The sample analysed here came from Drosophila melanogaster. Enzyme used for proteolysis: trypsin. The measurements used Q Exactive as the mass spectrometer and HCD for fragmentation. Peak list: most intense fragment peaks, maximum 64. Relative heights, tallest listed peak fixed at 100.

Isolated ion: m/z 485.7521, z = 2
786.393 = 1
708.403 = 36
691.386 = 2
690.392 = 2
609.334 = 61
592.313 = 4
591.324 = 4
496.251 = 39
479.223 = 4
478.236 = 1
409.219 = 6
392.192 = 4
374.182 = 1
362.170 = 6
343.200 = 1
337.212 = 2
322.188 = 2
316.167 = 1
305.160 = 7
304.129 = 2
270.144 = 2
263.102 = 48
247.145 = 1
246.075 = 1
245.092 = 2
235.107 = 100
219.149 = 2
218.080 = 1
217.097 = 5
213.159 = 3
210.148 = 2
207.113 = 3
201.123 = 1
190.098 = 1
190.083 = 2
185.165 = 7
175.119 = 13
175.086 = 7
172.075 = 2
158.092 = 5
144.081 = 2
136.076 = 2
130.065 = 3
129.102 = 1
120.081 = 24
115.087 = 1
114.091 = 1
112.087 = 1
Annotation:
175.119: y1 +R
322.188: y2 +F
409.219: y3 +S
496.251: y4 +S
609.334: y5 +L
708.403: y6 +V
263.102: b2 +DF
362.170: b3 +V
158.092: y1-NH3
305.160: y2-NH3
392.192: y3-NH3
478.236: y4-H2O
479.223: y4-NH3
591.324: y5-H2O
592.313: y5-NH3
690.392: y6-H2O
245.092: b2-H2O
235.107: a2
185.165: internal VL-CO
201.123: internal LS
213.159: internal VL
219.149: internal FV-CO
247.145: internal FV
112.087: Imm-R-NH3
120.081: Imm-F
Putative peptide: DFVLSSFR (confident, 99%)
Mods: none
Formula: C45H67N11O13
Precursor mass error: -2.4 ppm
Backbone bonds with an ion: 6 of 7
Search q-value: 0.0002